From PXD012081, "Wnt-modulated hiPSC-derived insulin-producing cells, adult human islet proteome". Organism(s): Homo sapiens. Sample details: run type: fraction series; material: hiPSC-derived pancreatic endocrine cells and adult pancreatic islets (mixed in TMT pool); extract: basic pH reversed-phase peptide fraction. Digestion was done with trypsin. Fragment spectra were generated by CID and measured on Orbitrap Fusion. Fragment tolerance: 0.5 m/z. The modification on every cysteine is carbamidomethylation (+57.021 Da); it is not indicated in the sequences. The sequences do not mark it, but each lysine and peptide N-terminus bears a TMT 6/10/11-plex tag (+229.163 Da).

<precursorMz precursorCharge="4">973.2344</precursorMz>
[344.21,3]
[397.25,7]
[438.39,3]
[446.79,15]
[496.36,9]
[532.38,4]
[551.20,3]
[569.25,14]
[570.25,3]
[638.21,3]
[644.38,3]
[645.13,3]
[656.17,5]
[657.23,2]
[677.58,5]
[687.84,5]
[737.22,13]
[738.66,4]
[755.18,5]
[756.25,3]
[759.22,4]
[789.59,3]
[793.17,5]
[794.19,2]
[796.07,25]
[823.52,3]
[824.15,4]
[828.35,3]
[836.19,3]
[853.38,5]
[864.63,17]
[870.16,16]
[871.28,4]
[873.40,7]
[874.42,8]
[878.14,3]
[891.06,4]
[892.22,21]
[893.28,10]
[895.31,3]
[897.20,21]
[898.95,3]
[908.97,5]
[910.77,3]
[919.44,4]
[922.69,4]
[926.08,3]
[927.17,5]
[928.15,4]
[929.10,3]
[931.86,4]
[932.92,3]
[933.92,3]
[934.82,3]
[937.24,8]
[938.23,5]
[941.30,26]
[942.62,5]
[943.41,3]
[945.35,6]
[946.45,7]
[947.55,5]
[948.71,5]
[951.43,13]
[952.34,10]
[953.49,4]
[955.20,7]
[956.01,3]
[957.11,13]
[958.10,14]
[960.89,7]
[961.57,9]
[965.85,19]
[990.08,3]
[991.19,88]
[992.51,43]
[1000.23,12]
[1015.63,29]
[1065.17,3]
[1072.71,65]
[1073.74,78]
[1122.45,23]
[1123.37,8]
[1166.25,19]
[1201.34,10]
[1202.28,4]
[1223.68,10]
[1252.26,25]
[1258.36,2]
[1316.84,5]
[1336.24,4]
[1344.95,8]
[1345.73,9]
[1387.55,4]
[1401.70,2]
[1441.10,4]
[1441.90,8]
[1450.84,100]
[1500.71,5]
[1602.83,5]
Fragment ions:
* 446.79 = b(6)++
* 551.20 = b(3)+
* 793.17 = b(5)+
* 794.19 = b(5)+ M+1
* 796.07 = y(11)++
* 892.22 = b(6)+
* 893.28 = b(6)+ M+1
* 897.20 = y(22)+++
* 965.85 = y(14)++
* 991.19 = b(7)+
* 1000.23 = y(25)+++
* 1015.63 = y(15)++
* 1072.71 = y(16)++
* 1122.45 = y(17)++
* 1166.25 = y(18)++
* 1201.34 = b(9)+
* 1202.28 = b(9)+ M+1
* 1223.68 = y(19)++
* 1252.26 = y(20)++
* 1344.95 = y(22)++
* 1387.55 = b(11)+
* 1401.70 = y(23)++
Plausible peptides: {"SSM(ox)QNVVPIGEGDSVDVPQDSESQLQEQEKR": 0.99}
Molecular formula: C155[13C]8H267N43[15N]2O62S; Matched intensity: 39%; Bonds covered: 14 of 30; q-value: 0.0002; Taxon: Homo sapiens; Neutral mass: 3888.908 Da